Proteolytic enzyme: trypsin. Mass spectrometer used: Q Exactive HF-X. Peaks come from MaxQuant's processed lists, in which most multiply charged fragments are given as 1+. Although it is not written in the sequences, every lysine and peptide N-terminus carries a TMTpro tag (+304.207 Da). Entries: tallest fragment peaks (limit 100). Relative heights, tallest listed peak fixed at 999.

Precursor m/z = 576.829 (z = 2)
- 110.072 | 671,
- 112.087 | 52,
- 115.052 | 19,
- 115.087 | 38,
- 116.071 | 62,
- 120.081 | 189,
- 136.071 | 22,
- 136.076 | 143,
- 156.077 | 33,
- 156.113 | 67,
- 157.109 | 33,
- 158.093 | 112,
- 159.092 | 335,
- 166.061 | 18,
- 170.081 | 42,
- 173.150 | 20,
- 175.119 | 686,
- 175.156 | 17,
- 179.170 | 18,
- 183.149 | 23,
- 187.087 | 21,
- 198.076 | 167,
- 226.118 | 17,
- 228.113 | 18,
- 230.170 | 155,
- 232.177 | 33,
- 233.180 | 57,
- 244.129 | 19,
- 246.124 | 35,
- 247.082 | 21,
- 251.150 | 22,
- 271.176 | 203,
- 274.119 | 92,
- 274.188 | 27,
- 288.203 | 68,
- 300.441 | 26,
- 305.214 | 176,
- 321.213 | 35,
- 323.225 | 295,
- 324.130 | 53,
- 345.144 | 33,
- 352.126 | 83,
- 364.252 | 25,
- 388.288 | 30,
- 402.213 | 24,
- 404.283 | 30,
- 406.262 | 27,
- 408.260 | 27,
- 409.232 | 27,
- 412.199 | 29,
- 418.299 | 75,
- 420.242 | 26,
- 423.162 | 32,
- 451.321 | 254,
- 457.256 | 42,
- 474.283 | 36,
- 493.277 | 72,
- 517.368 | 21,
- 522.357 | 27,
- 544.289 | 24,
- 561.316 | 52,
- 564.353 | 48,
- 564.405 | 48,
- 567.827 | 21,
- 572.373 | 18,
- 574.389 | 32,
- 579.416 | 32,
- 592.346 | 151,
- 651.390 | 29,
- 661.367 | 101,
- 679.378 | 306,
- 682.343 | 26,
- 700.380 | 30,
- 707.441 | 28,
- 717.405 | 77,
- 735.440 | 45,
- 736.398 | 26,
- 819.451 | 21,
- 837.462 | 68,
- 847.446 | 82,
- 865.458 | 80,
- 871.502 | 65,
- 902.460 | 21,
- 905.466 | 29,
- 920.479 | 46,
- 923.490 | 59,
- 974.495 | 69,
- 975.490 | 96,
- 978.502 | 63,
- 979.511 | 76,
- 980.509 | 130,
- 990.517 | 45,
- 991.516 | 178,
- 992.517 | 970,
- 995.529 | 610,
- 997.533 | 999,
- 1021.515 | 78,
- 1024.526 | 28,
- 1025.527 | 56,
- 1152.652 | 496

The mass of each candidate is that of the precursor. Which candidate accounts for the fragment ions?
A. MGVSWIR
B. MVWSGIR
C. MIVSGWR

The answer is A, MGVSWIR. Matched b and y ion counts: 9 for A, 4 for B and 3 for C.

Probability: 0.99
Peak labels: [(112.087, "R-NH3 immonium"), (157.109, "y1-H2O"), (158.093, "y1-NH3"), (159.092, "W immonium"), (175.119, "y1"), (226.118, "internal GVS-H2O"), (244.129, "internal GVS"), (271.176, "y2-NH3"), (288.203, "y2"), (305.214, "cleaved tag"), (408.260, "a1"), (457.256, "y3-NH3"), (474.283, "y3"), (493.277, "b2"), (544.289, "y4-NH3"), (561.316, "y4"), (564.353, "a3"), (567.827, "precursor-H2O^2"), (592.346, "b3"), (661.367, "b4-H2O"), (679.378, "b4"), (700.380, "y6-NH3"), (717.405, "y6"), (837.462, "a5"), (847.446, "b5-H2O"), (865.458, "b5"), (1152.652, "precursor")]